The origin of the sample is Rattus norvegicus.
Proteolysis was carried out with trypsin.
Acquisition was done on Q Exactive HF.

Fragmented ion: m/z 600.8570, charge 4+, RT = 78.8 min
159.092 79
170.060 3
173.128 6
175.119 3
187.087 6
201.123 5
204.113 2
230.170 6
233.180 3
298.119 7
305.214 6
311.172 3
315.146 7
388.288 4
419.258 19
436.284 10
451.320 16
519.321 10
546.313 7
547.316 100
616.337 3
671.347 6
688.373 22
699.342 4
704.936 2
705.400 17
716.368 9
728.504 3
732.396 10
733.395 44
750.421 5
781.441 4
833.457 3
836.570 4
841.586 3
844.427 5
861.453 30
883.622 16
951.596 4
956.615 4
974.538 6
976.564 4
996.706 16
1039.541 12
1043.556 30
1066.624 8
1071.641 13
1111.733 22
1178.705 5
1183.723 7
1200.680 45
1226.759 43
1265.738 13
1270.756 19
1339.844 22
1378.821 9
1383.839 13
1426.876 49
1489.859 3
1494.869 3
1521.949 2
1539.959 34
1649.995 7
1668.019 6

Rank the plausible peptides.
1. (tmtpro)-NQWQLSLDDLK(tmtpro)K(tmtpro), probability 0.99

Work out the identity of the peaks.
imm(W) at 159.09 | internal LS-CO at 173.13 | internal LS at 201.12 | tag ion at 305.21 | internal QW at 315.15 | b1+ at 419.26 | y1+ at 451.32 | a2+ at 519.32 | b2+ at 547.32 | y7-H2O++ at 704.94 | a3+ at 705.40 | b3-NH3+ at 716.37 | b3+ at 733.40 | a4+ at 833.46 | b4-NH3+ at 844.43 | b4+ at 861.45 | y2+ at 883.62 | b5+ at 974.54 | y3+ at 996.71 | b6-H2O+ at 1043.56 | y4+ at 1111.73 | y5+ at 1226.76 | y6+ at 1339.84 | y7+ at 1426.88 | y8-H2O+ at 1521.95 | y8+ at 1539.96 | y9-H2O+ at 1650.00 | y9+ at 1668.02

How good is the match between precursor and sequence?
Against the calculated m/z of 600.8571, the error is -0.2 ppm.

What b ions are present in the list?
b1, b2, b3, b4 and b5.